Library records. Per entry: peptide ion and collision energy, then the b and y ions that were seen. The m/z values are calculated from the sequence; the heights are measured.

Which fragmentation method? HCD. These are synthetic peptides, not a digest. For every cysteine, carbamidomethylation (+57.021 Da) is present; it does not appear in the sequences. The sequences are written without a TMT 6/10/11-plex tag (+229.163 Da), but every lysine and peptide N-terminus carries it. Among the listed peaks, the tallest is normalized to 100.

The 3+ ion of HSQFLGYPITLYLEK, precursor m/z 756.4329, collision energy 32
291.6635=6 (b3^2),
365.1977=14 (b4^2),
367.2291=4 (b1),
376.2757=39 (y1),
391.2365=2 (y4^2),
421.7397=7 (b5^2),
450.2505=54 (b6^2),
505.3183=62 (y2),
531.7822=34 (b7^2),
580.3085=13 (b8^2),
582.3197=11 (b3),
603.3708=6 (y8^2),
618.4024=59 (y3),
636.8505=9 (b9^2),
687.3744=14 (b10^2),
729.3881=12 (b4),
743.9164=2 (b11^2),
781.4657=74 (y4),
825.4481=2 (b12^2),
842.4722=15 (b5),
894.5498=25 (y5),
899.4937=34 (b6),
995.5975=28 (y6),
1062.5570=100 (b7),
1108.6815=6 (y7),
1205.7343=21 (y8),
1272.6938=6 (b9),
1373.7415=2 (b10),
1486.8256=2 (b11)

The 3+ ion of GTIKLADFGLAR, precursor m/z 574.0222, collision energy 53
175.1190=100 (y1),
246.1561=12 (y2),
287.1917=23 (b1),
359.2401=5 (y3),
388.2393=53 (b2),
416.2616=11 (y4),
429.7943=36 (b4^2),
486.3363=15 (b5^2),
501.3234=26 (b3),
521.8549=8 (b6^2),
563.3300=81 (y5),
579.3683=54 (b7^2),
652.9026=2 (b8^2),
678.3569=4 (y6),
681.4133=2 (b9^2),
749.3940=4 (y7),
862.4781=5 (y8)

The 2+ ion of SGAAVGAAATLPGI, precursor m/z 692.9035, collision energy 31
189.1234=2 (y2),
286.1761=100 (y3),
399.2602=4 (y4),
445.2608=2 (b3),
516.2979=5 (b4),
571.3450=3 (y6),
615.3663=11 (b5),
672.3878=10 (b6),
743.4249=20 (b7),
814.4620=11 (b8),
885.4991=10 (b9),
986.5468=18 (b10),
1099.6309=14 (b11)

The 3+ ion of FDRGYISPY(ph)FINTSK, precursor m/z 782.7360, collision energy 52
324.6870=47 (b3^2),
339.7028=5 (y4^2),
353.1977=29 (b4^2),
376.2757=100 (y1),
377.2386=45 (b1),
434.7294=38 (b5^2),
463.3078=71 (y2),
491.2714=28 (b6^2),
492.2656=97 (b2),
534.7874=15 (b7^2),
564.3555=33 (y3),
583.3138=8 (b8^2),
648.3667=16 (b3),
678.3984=30 (y4),
683.3363=9 (y9^2),
705.3881=10 (b4),
791.4824=7 (y5),
868.4515=21 (b5),
981.5355=7 (b6)